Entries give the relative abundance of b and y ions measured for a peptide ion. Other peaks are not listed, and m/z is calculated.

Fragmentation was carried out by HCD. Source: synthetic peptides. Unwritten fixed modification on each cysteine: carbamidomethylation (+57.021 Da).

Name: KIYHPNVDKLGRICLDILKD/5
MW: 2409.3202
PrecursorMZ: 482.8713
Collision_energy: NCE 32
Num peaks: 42
134.04 33 y(1)
188.12 2 y(3)++
242.19 40 b(2)
244.66 3 y(4)++
262.14 100 y(2)
271.66 10 b(4)++
302.17 2 y(5)++
375.22 47 y(3)
377.21 13 b(6)++
403.56 3 b(10)+++
405.25 6 b(3)
426.74 5 b(7)++
439.25 6 y(11)+++
474.61 2 b(12)+++
481.95 3 y(12)+++
484.25 20 b(8)++
488.31 24 y(4)
512.30 2 b(13)+++
542.31 48 b(4)
548.30 7 b(9)++
553.32 4 y(14)+++
565.64 11 b(14)+++
573.32 2 y(9)++
591.33 6 y(15)+++
601.83 40 y(10)++
603.33 25 y(5)
603.34 25 b(15)+++
604.84 4 b(10)++
623.68 19 y(16)+++
639.36 2 b(5)
641.68 46 b(16)+++
658.37 20 y(11)++
669.37 6 y(17)+++
679.38 3 b(17)+++
722.42 2 y(12)++
753.40 2 b(6)
779.93 3 y(13)++
852.47 2 b(7)
935.02 3 y(16)++
962.02 22 b(16)++
967.50 7 b(8)
1018.56 2 b(17)++

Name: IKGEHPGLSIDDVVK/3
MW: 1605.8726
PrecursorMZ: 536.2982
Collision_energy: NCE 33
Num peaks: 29
147.11 51 y(1)
173.13 5 y(3)++
242.19 8 b(2)
246.18 38 y(2)
283.16 2 b(5)++
331.68 2 b(6)++
345.25 18 y(3)
360.20 12 b(7)++
416.74 2 b(8)++
460.28 22 y(4)
521.79 62 y(10)++
565.31 56 b(5)
574.31 5 b(11)++
575.30 43 y(5)
590.32 19 y(11)++
631.82 24 b(12)++
681.36 7 b(13)++
683.35 91 y(13)++
688.39 15 y(6)
719.38 10 b(7)
747.40 97 y(14)++
775.42 51 y(7)
832.47 4 b(8)
888.50 19 y(8)
919.50 4 b(9)
945.53 40 y(9)
1042.58 100 y(10)
1262.64 9 b(12)
1361.71 2 b(13)

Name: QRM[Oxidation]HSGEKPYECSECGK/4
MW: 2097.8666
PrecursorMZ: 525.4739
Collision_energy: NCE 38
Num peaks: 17
147.11 26 y(1)
204.13 43 y(2)
285.13 33 b(4)++
285.17 11 b(2)
364.16 74 y(3)
421.68 24 b(7)++
432.20 10 b(3)
493.21 33 y(4)
556.56 14 y(14)+++
569.26 19 b(4)
580.24 90 y(5)
722.30 15 y(12)++
740.27 100 y(6)
765.81 16 y(13)++
869.31 41 y(7)
1032.38 18 y(8)
1129.43 66 y(9)

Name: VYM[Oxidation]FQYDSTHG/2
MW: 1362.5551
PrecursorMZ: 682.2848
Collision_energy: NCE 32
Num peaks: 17
213.10 53 y(2)
263.14 40 b(2)
314.15 14 y(3)
401.18 30 y(4)
410.17 32 b(3)
477.70 2 y(8)++
516.20 37 y(5)
551.22 10 y(9)++
557.24 3 b(4)
632.75 8 y(10)++
679.27 71 y(6)
685.30 2 b(5)
807.33 33 y(7)
954.40 100 y(8)
963.39 2 b(7)
1101.43 35 y(9)
1264.49 5 y(10)

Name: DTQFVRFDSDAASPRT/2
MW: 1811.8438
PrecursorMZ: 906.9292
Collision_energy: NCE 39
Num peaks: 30
120.07 1 y(1)
217.08 22 b(2)
276.17 4 y(2)
345.14 52 b(3)
373.22 31 y(3)
460.25 11 y(4)
492.21 34 b(4)
531.29 8 y(5)
548.76 2 b(9)++
591.28 7 b(5)
602.33 100 y(6)
606.27 2 b(10)++
611.79 2 y(11)++
661.33 3 y(12)++
717.35 5 y(7)
734.86 2 y(13)++
747.38 14 b(6)
798.89 30 y(14)++
804.38 44 y(8)
847.40 6 b(15)++
849.42 31 y(15)++
894.45 15 b(7)
919.41 15 y(9)
1009.47 38 b(8)
1066.48 25 y(10)
1096.51 23 b(9)
1211.53 67 b(10)
1282.57 11 b(11)
1353.61 9 b(12)
1440.64 10 b(13)